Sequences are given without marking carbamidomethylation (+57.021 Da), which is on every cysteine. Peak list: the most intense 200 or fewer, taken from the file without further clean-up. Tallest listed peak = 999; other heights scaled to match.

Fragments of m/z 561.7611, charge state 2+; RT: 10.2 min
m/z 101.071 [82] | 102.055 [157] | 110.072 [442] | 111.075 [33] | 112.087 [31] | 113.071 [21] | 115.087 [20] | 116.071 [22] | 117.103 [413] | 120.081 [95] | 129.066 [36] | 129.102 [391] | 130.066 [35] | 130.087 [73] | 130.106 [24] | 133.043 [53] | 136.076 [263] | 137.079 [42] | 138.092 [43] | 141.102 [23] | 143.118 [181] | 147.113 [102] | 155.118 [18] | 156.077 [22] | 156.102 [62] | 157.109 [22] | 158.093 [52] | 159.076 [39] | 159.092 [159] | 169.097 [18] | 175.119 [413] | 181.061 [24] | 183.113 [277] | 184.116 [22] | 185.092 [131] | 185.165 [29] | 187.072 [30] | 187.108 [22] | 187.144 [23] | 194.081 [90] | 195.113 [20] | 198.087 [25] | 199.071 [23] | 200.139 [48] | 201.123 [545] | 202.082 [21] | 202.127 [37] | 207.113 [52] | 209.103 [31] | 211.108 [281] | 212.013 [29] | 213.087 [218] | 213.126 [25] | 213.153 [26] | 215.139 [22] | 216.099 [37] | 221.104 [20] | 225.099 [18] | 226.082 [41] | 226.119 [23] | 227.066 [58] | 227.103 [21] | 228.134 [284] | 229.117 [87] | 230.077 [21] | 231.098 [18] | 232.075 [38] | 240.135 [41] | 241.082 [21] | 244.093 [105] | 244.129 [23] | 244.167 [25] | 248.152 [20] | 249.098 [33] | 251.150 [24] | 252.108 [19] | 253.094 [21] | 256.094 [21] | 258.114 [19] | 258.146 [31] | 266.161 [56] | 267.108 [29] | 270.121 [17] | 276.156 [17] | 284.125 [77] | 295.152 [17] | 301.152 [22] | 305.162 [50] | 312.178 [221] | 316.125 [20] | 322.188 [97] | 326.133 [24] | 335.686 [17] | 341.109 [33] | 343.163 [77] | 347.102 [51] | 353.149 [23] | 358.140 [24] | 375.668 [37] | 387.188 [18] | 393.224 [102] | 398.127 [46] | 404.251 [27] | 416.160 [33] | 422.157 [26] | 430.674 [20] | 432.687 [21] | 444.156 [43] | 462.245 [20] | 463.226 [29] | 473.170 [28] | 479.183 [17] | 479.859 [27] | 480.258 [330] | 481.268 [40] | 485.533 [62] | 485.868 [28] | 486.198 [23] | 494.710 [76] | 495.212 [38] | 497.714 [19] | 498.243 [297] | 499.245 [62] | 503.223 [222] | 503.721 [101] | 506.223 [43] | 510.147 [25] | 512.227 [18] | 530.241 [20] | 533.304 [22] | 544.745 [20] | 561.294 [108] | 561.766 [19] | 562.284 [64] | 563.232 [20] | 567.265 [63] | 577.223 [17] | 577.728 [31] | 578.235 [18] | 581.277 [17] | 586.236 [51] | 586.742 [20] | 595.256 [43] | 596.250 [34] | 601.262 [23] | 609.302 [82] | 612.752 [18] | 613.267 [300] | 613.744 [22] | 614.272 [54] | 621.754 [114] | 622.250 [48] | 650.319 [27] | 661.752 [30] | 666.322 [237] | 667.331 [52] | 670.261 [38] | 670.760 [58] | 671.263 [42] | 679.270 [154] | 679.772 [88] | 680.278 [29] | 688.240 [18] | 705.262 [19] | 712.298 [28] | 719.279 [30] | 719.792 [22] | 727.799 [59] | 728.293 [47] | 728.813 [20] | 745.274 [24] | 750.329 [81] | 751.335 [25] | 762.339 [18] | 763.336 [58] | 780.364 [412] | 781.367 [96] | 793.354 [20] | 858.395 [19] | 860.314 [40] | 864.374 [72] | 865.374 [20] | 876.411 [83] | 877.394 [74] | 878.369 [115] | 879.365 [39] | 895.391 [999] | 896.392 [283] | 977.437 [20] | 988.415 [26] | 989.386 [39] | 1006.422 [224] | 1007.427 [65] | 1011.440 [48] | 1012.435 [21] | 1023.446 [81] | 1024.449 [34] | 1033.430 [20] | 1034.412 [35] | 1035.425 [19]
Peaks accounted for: 175.119 -> y1 +R, 322.188 -> y2 +F, 393.224 -> y3 +A, 480.258 -> y4 +S, 609.302 -> y5 +E, 666.322 -> y6 +G, 780.364 -> y7 +N, 895.391 -> y8 +D, 1023.446 -> y9 +Q, 512.227 -> y9++, 228.134 -> b2 +VQ, 343.163 -> b3 +D, 157.109 -> y1-H2O, 158.093 -> y1-NH3, 305.162 -> y2-NH3, 462.245 -> y4-H2O, 463.226 -> y4-NH3, 763.336 -> y7-NH3, 878.369 -> y8-NH3, 1006.422 -> y9-NH3, 503.223 -> y9-H2O++, 211.108 -> b2-NH3, 326.133 -> b3-NH3, 200.139 -> a2, 561.766 -> precursor++, 101.071 -> immonium Q, 102.055 -> immonium E, 112.087 -> immonium R-NH3, 120.081 -> immonium F, 503.721 -> y9-H2O++ 13C, 667.331 -> y6 13C, 781.367 -> y7 13C, 879.365 -> y8-NH3 13C, 896.392 -> y8 13C, 1007.427 -> y9-NH3 13C, 1024.449 -> y9 13C
Peptide: VQDNGESAFR (99%)
Modifications: none
Molecular formula: C46H71N15O18
Theoretical neutral mass: 1121.5102 Da
Mass error: -2.2 ppm
Bonds covered: 9 of 9
Measured neutral mass: 1121.508 Da
Termini: one end was not made by the enzyme

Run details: Origin (species): Saccharomyces cerevisiae. Conditions of this sample: material: affinity-purified protein complexes from cell lysate; medium: YPD rich medium; time: grown to OD600 1.0; extract: anti-FLAG or IgG bead affinity purification, on-bead trypsin digest. Enzymatic digestion was performed using trypsin. Acquisition details: instrument Q Exactive HF, fragmentation HCD.